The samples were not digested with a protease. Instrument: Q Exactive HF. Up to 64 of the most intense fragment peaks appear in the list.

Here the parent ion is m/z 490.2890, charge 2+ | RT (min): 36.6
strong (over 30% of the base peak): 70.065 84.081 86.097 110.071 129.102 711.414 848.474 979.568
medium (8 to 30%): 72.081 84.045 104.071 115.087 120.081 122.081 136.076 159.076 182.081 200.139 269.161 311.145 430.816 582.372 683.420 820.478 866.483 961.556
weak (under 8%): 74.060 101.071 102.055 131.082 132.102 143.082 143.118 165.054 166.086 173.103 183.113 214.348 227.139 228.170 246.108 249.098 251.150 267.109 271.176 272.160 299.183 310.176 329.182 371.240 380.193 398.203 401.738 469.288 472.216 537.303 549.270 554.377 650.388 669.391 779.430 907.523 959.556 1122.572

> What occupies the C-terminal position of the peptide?
Leucine or isoleucine, written L/I.

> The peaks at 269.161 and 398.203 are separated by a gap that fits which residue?
The gap comes to 129.042. The residue that fits is glutamate (E), residue mass 129.043.

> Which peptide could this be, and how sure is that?
AARVAIEHL, probability 99%

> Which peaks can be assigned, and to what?
132.102 y(1)+ +L, 269.161 y(2)+ +H, 398.203 y(3)+ +E, 143.082 b(2)+ +AA, 299.183 b(3)+ +R, 469.288 b(5)+ +VA, 582.372 b(6)+ +I, 711.414 b(7)+ +E, 848.474 b(8)+ +H, 251.150 y(2)-H2O+, 380.193 y(3)-H2O+, 115.087 a(2)+, 554.377 a(6)+, 683.420 a(7)+, 820.478 a(8)+, 979.568 precursor+, 249.098 internal EH-H2O, 267.109 internal EH, 72.081 immonium V, 84.045 immonium E-H2O, 86.097 immonium L/I, 102.055 immonium E, 110.071 immonium H

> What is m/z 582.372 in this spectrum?
Ion b(6)+ is the peak at m/z 582.372: the first 6 residues (AARVAI), charge 1+.

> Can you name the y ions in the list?
y1, y2 and y3.